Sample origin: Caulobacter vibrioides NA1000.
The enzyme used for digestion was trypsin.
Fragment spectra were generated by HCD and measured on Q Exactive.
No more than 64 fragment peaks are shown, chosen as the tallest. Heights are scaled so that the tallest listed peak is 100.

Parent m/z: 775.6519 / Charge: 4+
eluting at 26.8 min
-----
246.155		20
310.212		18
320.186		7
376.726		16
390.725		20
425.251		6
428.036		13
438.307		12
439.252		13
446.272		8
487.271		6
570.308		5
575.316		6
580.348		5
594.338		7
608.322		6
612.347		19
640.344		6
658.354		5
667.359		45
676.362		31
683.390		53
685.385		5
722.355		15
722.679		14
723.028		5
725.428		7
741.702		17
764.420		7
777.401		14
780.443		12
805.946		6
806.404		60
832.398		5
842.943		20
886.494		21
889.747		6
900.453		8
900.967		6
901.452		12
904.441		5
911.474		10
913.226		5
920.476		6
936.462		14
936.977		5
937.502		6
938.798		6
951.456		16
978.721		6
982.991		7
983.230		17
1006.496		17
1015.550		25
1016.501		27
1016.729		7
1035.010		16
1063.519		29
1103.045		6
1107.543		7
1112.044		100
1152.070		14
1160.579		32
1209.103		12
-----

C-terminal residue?
Arginine, symbol R.

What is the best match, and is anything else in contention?
MNKPVLPPPGGPDDGDRILDEPLTEALSR [confident]

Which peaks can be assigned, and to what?
y4 at 446.272 | y5 at 575.316 | y6 at 676.362 | y8 at 886.494 | y9 at 1015.550 | y15++ at 842.943 | y16++ at 900.453 | y18++ at 1006.496 | y19++ at 1035.010 | y20++ at 1063.519 | y21++ at 1112.044 | y21+++ at 741.702 | y22++ at 1160.579 | y23++ at 1209.103 | y23+++ at 806.404 | b5 at 570.308 | b6 at 683.390 | b7 at 780.443 | b7++ at 390.725 | b8++ at 439.252 | b21++ at 1107.543 | y6-H2O at 658.354 | y21-H2O++ at 1103.045 | y22-NH3++ at 1152.070 | PVL internal at 310.212 | KPVL internal at 438.307

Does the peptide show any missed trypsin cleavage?
Number missed: 1, directly after R17.

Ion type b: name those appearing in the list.
b5, b6, b7, b8 and b21.